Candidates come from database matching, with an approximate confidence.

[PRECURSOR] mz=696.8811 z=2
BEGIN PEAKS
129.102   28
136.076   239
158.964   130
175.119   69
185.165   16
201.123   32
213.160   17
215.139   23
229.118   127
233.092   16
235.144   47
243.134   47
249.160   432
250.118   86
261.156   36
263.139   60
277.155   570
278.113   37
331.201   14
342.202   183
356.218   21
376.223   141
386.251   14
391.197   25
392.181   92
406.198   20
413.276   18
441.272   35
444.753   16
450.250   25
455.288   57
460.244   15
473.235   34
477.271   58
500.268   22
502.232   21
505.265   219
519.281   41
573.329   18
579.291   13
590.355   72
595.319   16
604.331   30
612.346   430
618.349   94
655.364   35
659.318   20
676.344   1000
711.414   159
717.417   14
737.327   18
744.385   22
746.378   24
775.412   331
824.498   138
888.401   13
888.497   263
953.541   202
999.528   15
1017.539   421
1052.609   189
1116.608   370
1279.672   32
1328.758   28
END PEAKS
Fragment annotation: 175.12 y1 +R; 450.25 y3 +M(ox)K; 579.29 y4 +E; 676.34 y5 +P; 775.41 y6 +V; 888.50 y7 +L; 444.75 y7^2; 1017.54 y8 +E; 1116.61 y9 +V; 1279.67 y10 +Y; 277.16 b2 +LY; 376.22 b3 +V; 505.27 b4 +E; 618.35 b5 +L; 717.42 b6 +V; 386.25 y3-64; 612.35 y5-64; 659.32 y5-17; 711.41 y6-64; 824.50 y7-64; 953.54 y8-64; 999.53 y8-18; 500.27 y8-18^2; 1052.61 y9-64; 249.16 a2; 477.27 a4; 590.36 a5; 185.17 internal LV-28; 201.12 internal VE-28; 213.16 internal LV; 215.14 internal EL-28; 229.12 internal VE; 235.14 internal YV-28; 243.13 internal EL; 263.14 internal YV; 342.20 internal VEL; 392.18 internal YVE; 441.27 internal VELV; 502.23 internal PEM(ox)K; 136.08 imm. Y
Peptide: LYVELVPEM(ox)KR, high
Modified residues: oxidation on M9 | Elemental formula: C63H105N15O18S | Species: Candidatus Nitrosocaldus | Neutral mass: 1391.748 Da

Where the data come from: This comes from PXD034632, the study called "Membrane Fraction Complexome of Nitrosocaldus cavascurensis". Sample source (organism): Candidatus Nitrosocaldus cavascurensis. The proteins were cleaved with trypsin. Acquisition instrument: Q Exactive HF. Fragment m/z values are singly charged equivalents where a charge could be assigned, and as recorded otherwise.